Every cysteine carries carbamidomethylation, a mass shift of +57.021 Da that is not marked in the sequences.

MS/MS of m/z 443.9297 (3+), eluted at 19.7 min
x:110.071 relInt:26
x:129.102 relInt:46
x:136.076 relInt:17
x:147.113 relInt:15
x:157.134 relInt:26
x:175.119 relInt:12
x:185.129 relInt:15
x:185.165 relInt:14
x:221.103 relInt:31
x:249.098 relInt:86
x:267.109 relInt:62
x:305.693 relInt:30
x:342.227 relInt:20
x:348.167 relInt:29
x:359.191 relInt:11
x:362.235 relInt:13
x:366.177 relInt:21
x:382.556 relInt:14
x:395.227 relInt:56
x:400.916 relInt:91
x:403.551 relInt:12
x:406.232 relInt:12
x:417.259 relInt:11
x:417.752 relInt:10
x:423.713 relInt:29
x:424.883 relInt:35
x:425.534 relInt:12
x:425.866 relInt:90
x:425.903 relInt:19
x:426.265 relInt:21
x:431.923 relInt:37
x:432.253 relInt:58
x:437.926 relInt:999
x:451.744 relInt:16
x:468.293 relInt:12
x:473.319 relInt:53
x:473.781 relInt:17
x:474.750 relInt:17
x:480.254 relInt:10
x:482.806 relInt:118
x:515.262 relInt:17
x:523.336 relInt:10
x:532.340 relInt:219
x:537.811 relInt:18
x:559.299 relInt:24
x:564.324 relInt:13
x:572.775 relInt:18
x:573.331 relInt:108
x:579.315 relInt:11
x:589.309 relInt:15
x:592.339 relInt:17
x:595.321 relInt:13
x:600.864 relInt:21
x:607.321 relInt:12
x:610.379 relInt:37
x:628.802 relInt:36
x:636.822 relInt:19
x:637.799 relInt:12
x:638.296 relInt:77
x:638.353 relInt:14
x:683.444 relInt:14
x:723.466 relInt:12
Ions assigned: 147.113 = y1, 473.319 = y4, 610.379 = y5, 305.693 = y5++, 723.466 = y6, 362.235 = y6++, 426.265 = y7++, 482.806 = y8++, 532.340 = y9++, 600.864 = y10++, 400.916 = y10+++, 267.109 = b2, 366.177 = b3, 607.321 = b5, 592.339 = b10++, 129.102 = y1-H2O, 417.752 = y7-NH3++, 249.098 = b2-H2O, 348.167 = b3-H2O, 589.309 = b5-H2O, 437.926 = precursor-H2O+++, 110.071 = H immonium
Suggested sequence: EHVLQLHARVK - almost certain, 99%
Calculated monoisotopic mass: 1328.7677 Da; Explained intensity: 66%; Backbone bonds with an ion: 8 of 10; Neutral mass: 1328.767 Da

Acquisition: The sample: run type: standard. Fragmentation: HCD. These are synthetic peptides, not a digest.